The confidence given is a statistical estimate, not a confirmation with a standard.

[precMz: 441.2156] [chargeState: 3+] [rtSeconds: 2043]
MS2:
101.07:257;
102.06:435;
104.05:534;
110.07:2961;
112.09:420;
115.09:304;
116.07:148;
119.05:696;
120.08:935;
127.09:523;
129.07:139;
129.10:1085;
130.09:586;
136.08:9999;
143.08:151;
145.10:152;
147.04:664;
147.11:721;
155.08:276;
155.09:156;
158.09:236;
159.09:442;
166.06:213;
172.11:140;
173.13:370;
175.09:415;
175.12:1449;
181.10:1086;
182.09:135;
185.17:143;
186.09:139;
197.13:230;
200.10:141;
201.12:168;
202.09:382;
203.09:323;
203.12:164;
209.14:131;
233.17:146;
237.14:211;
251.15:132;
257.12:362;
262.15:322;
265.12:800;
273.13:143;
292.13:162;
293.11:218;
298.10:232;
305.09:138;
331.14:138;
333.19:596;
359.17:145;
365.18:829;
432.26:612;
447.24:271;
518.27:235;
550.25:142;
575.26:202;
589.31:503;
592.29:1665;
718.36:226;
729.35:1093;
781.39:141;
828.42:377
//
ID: YQAMVHC(cam)GSIR
Certainty: 90%
PTMs: carbamidomethylation on C7
Elemental formula: C55H88N18O16S2
Monoisotopic mass: 1320.6067 Da
Mass error: +13.8 ppm
Matched intensity: 62%
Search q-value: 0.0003
Source protein: GTP-binding protein 1 (GTPBP1, O00178)
Species: Homo sapiens
Fragment annotation: 175.12 y1 | 432.26 y4 | 592.29 y5 | 729.35 y6 | 365.18 y6(2+) | 828.42 y7 | 292.13 b2 | 158.09 y1-NH3 | 575.26 b5-H2O | 172.11 internal QA-CO | 173.13 internal SI-CO | 175.09 internal AM-CO | 200.10 internal QA | 201.12 internal SI | 203.09 internal AM | 209.14 internal VH-CO | 237.14 internal VH | 298.10 internal HC(cam) | 305.09 internal C(cam)GS | 331.14 internal QAM | 101.07 imm(Q) | 104.05 imm(M) | 110.07 imm(H) | 112.09 imm(R-NH3) | 136.08 imm(Y)

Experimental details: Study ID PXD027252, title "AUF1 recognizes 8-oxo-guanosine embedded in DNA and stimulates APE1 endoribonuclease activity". Organism(s): Homo sapiens. The sample: treatment: bait: dsDNA with 8-oxo-riboG. Enzyme used for proteolysis: trypsin. MS2 spectra: HCD, acquired on Q Exactive.